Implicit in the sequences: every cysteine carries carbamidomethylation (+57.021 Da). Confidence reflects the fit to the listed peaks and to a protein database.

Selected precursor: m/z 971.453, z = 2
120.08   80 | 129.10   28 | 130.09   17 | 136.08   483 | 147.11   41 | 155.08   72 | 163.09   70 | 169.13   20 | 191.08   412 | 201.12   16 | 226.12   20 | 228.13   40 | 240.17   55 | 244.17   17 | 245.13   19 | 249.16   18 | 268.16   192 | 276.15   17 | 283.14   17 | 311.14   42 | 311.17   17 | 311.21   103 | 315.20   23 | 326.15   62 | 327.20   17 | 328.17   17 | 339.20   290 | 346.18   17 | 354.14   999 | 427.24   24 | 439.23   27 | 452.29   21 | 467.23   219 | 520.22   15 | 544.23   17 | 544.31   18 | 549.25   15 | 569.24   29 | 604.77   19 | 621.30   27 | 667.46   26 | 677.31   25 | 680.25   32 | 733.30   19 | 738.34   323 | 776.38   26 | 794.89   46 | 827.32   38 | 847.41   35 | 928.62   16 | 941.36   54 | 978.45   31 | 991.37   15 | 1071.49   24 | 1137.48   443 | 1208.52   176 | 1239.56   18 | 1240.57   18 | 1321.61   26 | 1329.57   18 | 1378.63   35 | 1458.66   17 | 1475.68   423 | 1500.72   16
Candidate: (+43.01)-FYLPGLAPVNFCDEEK 99%
Chemical formula: C89H128N20O27S
Calculated mass: 1940.8979 Da
Protein match: Transmembrane 9 superfamily member 2 (TM9SF2, Q99805)
Residues: 36-51
Species: Homo sapiens
Precursor neutral mass: 1940.891 Da
Fragment annotation: b2 at 354.14, imm(Y) at 136.08, y9 at 1137.48, y13 at 1475.68, b1 at 191.08, y13^2 at 738.34, int(PGLA) at 339.20, b3 at 467.23, int(LPG) at 268.16, y10 at 1208.52, imm(F) at 120.08, int(PG) at 155.08, a1 at 163.09, a2 at 326.15, y7 at 941.36, y14^2 at 794.89, y1 at 147.11, y6 at 827.32, y12 at 1378.63, y5 at 680.25, y9^2 at 569.24, y1-H2O at 129.10, a3 at 439.23, b5 at 621.30, y11 at 1321.61, int(PVNFCD) at 733.30, y10^2 at 604.77, y1-NH3 at 130.09, y13-NH3 at 1458.66, y2 at 276.15, int(PVN) at 311.17, y4 at 520.22

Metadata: Sample from Homo sapiens. The sample: material: cell line; strain: 59M. Fragmentation = HCD.